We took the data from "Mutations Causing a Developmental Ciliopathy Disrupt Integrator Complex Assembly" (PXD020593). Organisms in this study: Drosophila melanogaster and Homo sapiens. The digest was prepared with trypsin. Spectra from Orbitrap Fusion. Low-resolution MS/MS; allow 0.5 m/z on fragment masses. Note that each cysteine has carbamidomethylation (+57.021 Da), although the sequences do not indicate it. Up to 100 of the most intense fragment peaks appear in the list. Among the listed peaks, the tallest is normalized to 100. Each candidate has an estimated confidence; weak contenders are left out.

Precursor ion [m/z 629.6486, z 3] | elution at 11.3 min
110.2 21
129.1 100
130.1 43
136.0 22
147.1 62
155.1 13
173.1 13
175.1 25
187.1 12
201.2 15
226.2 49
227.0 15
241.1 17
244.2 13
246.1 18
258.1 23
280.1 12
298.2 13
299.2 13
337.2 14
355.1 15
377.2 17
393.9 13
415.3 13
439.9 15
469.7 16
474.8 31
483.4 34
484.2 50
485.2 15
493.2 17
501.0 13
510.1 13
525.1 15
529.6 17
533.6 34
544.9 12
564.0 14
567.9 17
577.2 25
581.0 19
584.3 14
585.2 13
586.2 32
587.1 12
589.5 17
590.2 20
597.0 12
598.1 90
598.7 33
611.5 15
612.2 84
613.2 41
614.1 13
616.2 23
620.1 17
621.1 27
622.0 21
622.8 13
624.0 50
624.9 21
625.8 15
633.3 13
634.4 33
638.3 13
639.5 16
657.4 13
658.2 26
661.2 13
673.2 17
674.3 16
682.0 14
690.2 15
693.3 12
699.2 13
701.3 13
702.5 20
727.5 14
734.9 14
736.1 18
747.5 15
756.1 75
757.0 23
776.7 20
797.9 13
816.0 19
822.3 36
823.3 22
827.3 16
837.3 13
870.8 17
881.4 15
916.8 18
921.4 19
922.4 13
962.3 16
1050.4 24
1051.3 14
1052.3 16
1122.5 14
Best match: TRPEQPKEVSDQDMVK (prob. 99%)
Modifications: none | Formula: C78H131N23O29S | Calculated mass: 1885.9204 Da | Precursor mass error: +1.9 ppm | Matched intensity: 39% | Bonds covered: 10 of 15 | Protein: GEO07784p1 (Mpp6, Q95PE4) | Residues: 95-110 | Protein's organism: Drosophila melanogaster | Order not shown by the fragments: T1-R2, P3-E4, P6-K7, S10-D11, Q12-D13
Matched peaks: [(129.1, "y1-H2O"), (147.1, "y1"), (241.1, "b2-NH3"), (246.1, "y2"), (258.1, "b2"), (337.2, "b3-H2O"), (355.1, "b3 or b6²⁺"), (377.2, "y3"), (474.8, "b8-H2O²⁺"), (484.2, "b4"), (485.2, "b4 isotope"), (533.6, "b9²⁺"), (584.3, "a5"), (612.2, "b5"), (613.2, "b5 isotope"), (624.0, "precursor-H2O³⁺"), (634.4, "b11²⁺"), (638.3, "y11²⁺"), (702.5, "y12²⁺"), (756.1, "b13²⁺"), (822.3, "y7"), (823.3, "y7 isotope"), (870.8, "b15²⁺"), (921.4, "y8"), (922.4, "y8 isotope"), (1050.4, "y9"), (1051.3, "y9 isotope")]